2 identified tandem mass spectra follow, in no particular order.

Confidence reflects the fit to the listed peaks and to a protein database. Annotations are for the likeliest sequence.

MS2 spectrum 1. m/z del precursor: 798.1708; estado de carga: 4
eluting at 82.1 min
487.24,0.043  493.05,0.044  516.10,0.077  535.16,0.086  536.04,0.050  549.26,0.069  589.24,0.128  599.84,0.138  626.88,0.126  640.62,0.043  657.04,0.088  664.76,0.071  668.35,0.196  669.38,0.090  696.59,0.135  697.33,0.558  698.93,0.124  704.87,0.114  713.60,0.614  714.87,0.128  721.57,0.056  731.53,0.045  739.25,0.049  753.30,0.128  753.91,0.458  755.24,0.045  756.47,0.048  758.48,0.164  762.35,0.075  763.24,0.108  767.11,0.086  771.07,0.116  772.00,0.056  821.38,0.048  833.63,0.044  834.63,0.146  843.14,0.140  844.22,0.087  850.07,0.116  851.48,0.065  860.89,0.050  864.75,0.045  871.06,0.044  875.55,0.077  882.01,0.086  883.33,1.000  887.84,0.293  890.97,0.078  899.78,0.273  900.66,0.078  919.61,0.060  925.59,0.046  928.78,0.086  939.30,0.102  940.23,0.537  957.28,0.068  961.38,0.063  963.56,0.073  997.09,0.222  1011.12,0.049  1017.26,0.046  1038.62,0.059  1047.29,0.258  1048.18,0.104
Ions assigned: 668.35 -> y13^2+; 697.33 -> y14^2+; 883.33 -> y17^2+; 589.24 -> y17^3+; 626.88 -> y18^3+; 1047.29 -> y20^2+; 850.07 -> y24^3+; 599.84 -> b11^2+; 657.04 -> b12^2+; 713.60 -> b13^2+; 843.14 -> b15^2+; 899.78 -> b16^2+; 753.30 -> b7-H2O or y15^2+
Possible peptides:
#1 AAC[Carbamidomethyl]NLLQRGITNLC[Carbamidomethyl]VIGGDGSLTGANLFRK	near certain, 99%
Mods: carbamidomethylation on C3 and carbamidomethylation on C14 | Molecular formula: C135H229N43O42S2 | Calculated mass: 3188.6547 Da | Explained intensity: 43% | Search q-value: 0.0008 | Protein's organism: Homo sapiens

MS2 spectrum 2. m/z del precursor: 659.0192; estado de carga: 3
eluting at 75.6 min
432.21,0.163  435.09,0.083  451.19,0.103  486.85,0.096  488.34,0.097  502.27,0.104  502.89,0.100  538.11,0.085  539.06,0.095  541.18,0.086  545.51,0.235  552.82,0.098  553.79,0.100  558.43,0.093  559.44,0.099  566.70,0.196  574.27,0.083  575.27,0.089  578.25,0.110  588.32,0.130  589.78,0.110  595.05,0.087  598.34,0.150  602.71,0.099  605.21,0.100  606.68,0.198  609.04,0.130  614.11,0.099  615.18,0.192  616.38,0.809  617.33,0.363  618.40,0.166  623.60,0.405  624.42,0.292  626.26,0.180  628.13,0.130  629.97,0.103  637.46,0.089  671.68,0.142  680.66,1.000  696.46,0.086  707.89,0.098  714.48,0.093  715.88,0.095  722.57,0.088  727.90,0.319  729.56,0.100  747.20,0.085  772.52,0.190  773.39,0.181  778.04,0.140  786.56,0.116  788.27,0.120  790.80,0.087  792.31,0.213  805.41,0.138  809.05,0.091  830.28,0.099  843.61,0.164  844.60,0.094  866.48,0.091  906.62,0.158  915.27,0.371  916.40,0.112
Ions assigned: 432.21 -> y4; 545.51 -> y5; 616.38 -> y6; 729.56 -> y7; 843.61 -> y8; 502.27 -> y9^2+; 538.11 -> y10^2+; 486.85 -> b9^2+; 623.60 -> b11^2+; 680.66 -> b12^2+; 715.88 -> b13^2+; 772.52 -> b14^2+; 915.27 -> b17^2+; 617.33 -> y6 M+1; 844.60 -> y8 M+1
Possible peptides:
#1 AISRWSSLAC[Carbamidomethyl]NIALDAVK	near certain, 99%
Mods: carbamidomethylation on C10 | Molecular formula: C86H143N25O26S | Calculated mass: 1974.0357 Da | Explained intensity: 41% | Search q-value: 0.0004 | Protein's organism: Homo sapiens

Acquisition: The specimen is from Homo sapiens. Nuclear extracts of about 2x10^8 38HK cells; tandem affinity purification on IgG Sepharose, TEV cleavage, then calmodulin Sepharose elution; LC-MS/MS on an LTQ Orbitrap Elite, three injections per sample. Experimental condition: strain: 38HK (HPV38 E6/E7-transformed keratinocytes); material: nuclear protein extract; extract: tandem affinity purification (IgG then calmodulin). Proteins were cut into peptides with trypsin. Fragmentation by CID; spectra measured on LTQ Orbitrap Elite. Low-resolution MS/MS; allow 0.5 m/z on fragment masses.